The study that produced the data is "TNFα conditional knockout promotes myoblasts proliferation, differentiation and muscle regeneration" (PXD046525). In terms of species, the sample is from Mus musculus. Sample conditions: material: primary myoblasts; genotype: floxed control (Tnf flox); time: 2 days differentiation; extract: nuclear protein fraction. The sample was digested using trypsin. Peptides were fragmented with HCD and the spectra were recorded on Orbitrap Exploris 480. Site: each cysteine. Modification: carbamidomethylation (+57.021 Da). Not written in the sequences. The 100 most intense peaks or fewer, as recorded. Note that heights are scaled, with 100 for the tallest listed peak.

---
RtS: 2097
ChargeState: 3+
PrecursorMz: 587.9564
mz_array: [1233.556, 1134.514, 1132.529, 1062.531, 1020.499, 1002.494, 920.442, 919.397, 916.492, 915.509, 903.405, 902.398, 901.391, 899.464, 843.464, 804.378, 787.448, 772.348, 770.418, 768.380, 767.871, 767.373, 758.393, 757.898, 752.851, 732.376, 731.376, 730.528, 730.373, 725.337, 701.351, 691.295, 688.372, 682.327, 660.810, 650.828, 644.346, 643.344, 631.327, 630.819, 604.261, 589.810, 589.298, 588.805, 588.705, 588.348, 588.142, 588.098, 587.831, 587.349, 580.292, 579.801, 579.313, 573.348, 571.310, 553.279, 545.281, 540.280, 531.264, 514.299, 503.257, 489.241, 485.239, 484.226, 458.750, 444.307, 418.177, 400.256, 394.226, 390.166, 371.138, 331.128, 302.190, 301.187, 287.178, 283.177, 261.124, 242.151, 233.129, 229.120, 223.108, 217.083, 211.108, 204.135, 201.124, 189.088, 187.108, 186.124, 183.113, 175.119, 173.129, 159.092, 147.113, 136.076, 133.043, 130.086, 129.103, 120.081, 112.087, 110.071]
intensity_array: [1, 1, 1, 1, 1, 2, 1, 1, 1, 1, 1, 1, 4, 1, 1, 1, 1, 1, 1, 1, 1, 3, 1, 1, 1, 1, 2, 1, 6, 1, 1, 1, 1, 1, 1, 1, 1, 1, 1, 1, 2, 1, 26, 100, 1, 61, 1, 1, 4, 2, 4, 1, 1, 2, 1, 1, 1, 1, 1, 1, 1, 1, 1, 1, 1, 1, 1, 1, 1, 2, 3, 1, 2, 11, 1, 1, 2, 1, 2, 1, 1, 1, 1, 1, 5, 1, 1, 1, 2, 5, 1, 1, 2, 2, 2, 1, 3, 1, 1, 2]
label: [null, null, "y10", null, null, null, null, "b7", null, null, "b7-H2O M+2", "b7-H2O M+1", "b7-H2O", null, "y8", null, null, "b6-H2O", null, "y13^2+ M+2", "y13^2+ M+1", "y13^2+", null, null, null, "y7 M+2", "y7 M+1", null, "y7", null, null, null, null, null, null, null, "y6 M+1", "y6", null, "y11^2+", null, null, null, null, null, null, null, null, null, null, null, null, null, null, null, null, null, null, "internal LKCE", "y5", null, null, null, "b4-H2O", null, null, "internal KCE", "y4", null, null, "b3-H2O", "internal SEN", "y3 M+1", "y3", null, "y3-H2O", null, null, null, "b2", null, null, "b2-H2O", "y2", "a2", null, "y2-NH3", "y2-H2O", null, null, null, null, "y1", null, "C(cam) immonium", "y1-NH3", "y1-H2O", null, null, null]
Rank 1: EVCLKCEISENVPGK
Probability: 0.99
Mods: only the fixed ones
Chemical formula: C73H124N20O26S2
Monoisotopic mass: 1760.8437 Da
Explained intensity: 20%
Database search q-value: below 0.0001
Protein's organism: Mus musculus
Precursor neutral mass: 1760.847 Da
Order not fixed by the main ion series: E1-V2, C3-L4, C6-E7